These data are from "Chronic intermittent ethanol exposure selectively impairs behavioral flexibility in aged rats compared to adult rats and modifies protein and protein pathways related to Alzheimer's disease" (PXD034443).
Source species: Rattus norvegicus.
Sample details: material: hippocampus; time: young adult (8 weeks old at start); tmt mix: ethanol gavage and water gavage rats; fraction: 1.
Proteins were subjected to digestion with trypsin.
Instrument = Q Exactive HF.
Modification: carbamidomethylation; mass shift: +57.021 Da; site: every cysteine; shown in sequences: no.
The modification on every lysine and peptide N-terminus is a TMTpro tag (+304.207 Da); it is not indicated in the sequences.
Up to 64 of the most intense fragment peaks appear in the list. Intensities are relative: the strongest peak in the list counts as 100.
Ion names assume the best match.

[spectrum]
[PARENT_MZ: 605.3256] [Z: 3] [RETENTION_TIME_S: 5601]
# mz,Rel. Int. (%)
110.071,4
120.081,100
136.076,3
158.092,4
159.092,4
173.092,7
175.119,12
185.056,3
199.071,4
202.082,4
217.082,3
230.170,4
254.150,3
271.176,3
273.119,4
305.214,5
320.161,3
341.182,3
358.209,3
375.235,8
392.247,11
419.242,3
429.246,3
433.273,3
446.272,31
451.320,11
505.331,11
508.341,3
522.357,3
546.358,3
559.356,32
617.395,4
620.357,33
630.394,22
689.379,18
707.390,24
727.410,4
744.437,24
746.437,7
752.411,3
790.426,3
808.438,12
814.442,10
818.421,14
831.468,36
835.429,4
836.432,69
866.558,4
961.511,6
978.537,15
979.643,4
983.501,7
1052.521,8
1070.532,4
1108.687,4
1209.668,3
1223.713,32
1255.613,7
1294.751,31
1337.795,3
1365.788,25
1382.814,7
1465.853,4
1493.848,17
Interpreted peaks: 175.12 (y1) | 375.24 (y3) | 446.27 (y4) | 559.36 (y5) | 630.39 (y6) | 744.44 (y7) | 831.47 (y8) | 978.54 (y9) | 392.25 (b1) | 505.33 (b2) | 620.36 (b3) | 707.39 (b4) | 836.43 (b5) | 983.50 (b6) | 1070.53 (b7) | 1255.61 (b9) | 158.09 (y1-NH3) | 271.18 (y2-NH3) | 358.21 (y3-NH3) | 429.25 (y4-NH3) | 727.41 (y7-NH3) | 814.44 (y8-NH3) | 961.51 (y9-NH3) | 689.38 (b4-H2O) | 818.42 (b5-H2O) | 1052.52 (b7-H2O) | 808.44 (a5) | 199.07 (int(SE-H2O)) | 202.08 (int(SN)) | 217.08 (int(SE)) | 273.12 (int(SNA)) | 120.08 (Imm-F) | 305.21 (intact tag)
Best candidate: SIDSEFSNAIASIR
Match probability: 0.99
PTMs: only the fixed ones
Formula: C72[13C]7H129N19[15N]2O27
Monoisotopic mass: 1812.9542 Da
Matched intensity: 72%
Backbone bonds with an ion: 12 of 13
Measured neutral mass: 1812.955 Da
Order not fixed by the main ion series: S12-I13